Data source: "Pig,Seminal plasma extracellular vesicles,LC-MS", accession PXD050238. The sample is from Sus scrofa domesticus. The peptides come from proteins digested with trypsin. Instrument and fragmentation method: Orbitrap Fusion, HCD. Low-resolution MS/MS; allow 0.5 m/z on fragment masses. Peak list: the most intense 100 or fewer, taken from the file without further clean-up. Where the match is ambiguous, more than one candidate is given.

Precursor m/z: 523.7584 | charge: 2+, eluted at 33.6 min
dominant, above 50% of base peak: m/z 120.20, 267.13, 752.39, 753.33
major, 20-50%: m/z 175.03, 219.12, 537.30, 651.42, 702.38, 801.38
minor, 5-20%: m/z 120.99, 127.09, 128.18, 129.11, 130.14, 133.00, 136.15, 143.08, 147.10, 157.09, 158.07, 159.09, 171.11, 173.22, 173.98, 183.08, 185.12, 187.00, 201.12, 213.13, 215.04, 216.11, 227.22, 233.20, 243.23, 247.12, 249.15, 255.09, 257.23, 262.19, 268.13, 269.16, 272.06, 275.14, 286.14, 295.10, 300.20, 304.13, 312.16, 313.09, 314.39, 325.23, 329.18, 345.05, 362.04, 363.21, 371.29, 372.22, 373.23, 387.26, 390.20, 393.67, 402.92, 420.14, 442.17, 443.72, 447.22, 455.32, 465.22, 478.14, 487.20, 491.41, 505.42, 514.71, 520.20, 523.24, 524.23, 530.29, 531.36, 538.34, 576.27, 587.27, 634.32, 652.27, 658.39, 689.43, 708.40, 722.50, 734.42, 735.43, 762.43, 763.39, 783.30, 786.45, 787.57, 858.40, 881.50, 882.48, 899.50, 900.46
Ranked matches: {"FFTNFQSR": "firm"}
Modifications: none | Chemical formula: C49H67N13O13 | Monoisotopic mass: 1045.4981 Da | Mass error: +3.9 ppm | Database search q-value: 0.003 | Taxon: Sus scrofa | Observed mass: 1045.502 Da
Explained peaks:
* 752.39 = y6
* 267.13 = a2
* 753.33 = y6 M+1
* 651.42 = y5
* 175.03 = y1
* 537.30 = y4
* 390.20 = y3
* 295.10 = b2
* 652.27 = y5 M+1
* 262.19 = y2
* 899.50 = y7
* 157.09 = y1-H2O
* 373.23 = y3-NH3
* 734.42 = y6-H2O
* 634.32 = y5-NH3
* 538.34 = y4 M+1